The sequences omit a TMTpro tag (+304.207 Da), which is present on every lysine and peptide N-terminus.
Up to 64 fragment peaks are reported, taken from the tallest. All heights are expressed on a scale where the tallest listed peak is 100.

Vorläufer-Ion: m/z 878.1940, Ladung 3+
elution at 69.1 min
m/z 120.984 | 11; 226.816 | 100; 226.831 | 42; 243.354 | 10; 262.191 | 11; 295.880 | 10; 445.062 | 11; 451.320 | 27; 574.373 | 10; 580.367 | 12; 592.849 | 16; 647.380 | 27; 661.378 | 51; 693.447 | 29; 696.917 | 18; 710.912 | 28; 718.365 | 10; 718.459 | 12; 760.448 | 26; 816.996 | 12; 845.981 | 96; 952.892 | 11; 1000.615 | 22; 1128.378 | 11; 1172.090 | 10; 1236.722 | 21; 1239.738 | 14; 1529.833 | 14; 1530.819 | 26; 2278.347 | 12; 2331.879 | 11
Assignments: 661.378 [b6 2+], 693.447 [y3], 710.912 [b7 2+], 451.320 [y1], 760.448 [b8 2+], 1000.615 [y6], 592.849 [b5 2+], 816.996 [b9 2+], 580.367 [y2]
Best candidate: AKDFNHVVIGHILEK - high, 99%
Calculated mass: 2631.5682 Da
Precursor error: -3.1 ppm
Protein match: Phenylalanine--tRNA ligase beta subunit (pheT, Q6MMJ1)
Protein positions: 42-56
Taxon: Bdellovibrio bacteriovorus
Residues the ladder does not order: A1-N5, G10-I12

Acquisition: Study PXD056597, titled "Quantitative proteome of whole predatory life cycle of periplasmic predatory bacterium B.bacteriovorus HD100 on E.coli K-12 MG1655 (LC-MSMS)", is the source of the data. Organism(s): Bdellovibrio bacteriovorus HD100. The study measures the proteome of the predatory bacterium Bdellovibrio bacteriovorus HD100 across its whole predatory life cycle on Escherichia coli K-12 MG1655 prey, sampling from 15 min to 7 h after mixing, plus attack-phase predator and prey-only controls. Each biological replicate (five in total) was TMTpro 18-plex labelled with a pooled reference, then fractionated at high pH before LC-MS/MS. Proteolysis: trypsin. Note that the instrument was Orbitrap Fusion Lumos.